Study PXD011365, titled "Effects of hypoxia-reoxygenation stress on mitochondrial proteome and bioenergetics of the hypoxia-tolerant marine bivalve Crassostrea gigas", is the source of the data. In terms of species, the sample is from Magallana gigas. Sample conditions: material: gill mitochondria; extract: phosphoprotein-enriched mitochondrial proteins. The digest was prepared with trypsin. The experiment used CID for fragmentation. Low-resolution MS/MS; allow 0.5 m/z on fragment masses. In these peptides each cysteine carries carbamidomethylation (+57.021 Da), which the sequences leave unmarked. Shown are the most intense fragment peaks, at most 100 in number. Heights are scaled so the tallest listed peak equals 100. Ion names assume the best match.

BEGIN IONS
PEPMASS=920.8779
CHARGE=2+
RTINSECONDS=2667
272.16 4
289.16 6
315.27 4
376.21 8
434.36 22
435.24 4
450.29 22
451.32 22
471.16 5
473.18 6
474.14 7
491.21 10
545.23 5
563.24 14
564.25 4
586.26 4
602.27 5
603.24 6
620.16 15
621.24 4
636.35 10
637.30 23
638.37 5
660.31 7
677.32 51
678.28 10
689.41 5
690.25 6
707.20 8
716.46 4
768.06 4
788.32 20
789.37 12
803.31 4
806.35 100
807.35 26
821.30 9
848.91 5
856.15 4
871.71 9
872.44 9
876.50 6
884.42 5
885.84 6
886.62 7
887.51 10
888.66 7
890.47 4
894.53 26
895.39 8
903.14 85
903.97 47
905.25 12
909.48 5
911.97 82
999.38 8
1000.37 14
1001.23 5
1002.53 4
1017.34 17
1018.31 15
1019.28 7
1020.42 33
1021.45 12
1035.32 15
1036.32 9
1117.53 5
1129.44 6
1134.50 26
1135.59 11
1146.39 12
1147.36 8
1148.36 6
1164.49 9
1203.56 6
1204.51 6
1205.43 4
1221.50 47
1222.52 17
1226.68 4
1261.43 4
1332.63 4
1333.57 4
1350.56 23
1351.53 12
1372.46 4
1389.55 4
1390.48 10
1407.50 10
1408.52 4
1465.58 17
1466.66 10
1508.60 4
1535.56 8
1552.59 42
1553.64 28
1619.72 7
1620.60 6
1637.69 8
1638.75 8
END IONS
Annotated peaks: 272.16 b(2)-17, 289.16 b(2), 376.21 b(3), 434.36 y(4), 435.24 y(4) iso1, 473.18 b(4)-18, 474.14 b(4)-17, 491.21 b(4), 545.23 y(5)-18, 563.24 y(5), 564.25 y(5) iso1, 603.24 b(5)-17, 620.16 b(5), 621.24 b(5) iso1, 660.31 y(6)-17, 677.32 y(6), 678.28 y(6) iso1, 690.25 b(6)-17, 707.20 b(6), 788.32 y(7)-18, 789.37 y(7)-18 iso1, 803.31 b(7)-18, 806.35 y(7), 807.35 y(7) iso1, 821.30 b(7), 905.25 b(8)-17, 911.97 prec-18(2+), 1002.53 y(9)-18, 1017.34 b(9)-18, 1020.42 y(9), 1021.45 y(9) iso1, 1035.32 b(9), 1036.32 b(9) iso1, 1117.53 y(10)-17, 1134.50 y(10), 1135.59 y(10) iso1, 1146.39 b(10)-18, 1164.49 b(10), 1203.56 y(11)-18, 1221.50 y(11), 1222.52 y(11) iso1, 1261.43 b(11)-17, 1332.63 y(12)-18, 1333.57 y(12)-17, 1350.56 y(12), 1351.53 y(12) iso1, 1389.55 b(12)-18, 1390.48 b(12)-17, 1407.50 b(12), 1408.52 b(12) iso1, 1465.58 y(13), 1466.66 y(13) iso1, 1508.60 b(13), 1535.56 y(14)-17, 1552.59 y(14), 1553.64 y(14) iso1, 1619.72 b(14)-18, 1637.69 b(14), 1638.75 b(14) iso1
Top hit: CQSDESNTIENETEGK
Estimated confidence: confident
Elemental formula: C70H113N21O35S | Calculated mass: 1839.7429 Da | Explained intensity: 67% | Backbone bonds with an ion: 12 of 15 | Protein match: Novel STAND NTPase 3 domain-containing protein (A0A8W8N5I3) | Position in protein: 367-382 | Species: Magallana gigas